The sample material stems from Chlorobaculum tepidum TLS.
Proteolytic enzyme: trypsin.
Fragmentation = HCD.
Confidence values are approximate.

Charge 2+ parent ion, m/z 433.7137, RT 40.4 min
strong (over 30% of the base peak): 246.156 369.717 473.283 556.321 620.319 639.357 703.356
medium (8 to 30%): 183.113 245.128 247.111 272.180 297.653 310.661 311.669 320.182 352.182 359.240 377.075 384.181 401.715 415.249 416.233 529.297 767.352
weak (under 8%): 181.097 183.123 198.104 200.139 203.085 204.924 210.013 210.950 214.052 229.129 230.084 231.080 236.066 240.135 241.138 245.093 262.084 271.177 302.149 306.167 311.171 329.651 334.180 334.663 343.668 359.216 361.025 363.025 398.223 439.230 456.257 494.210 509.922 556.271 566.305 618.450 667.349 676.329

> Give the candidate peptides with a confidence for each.
1. VM[+15.9949]M[+15.9949]NIAR (firm, 99%)

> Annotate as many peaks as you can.
ion	m/z
y5-CH4SO	556.321
y4	473.283
y5	620.319
y6-CH4SO	703.356
y2	246.156
parent-CH4SO^2	401.715
b2	247.111
y3	359.240
y6^2	384.181
b2-CH4SO	183.113
y6	767.352
y6-CH4SO^2	352.182
y5^2	310.661
y5-NH3^2	302.149
y2-NH3	229.129
y4-NH3	456.257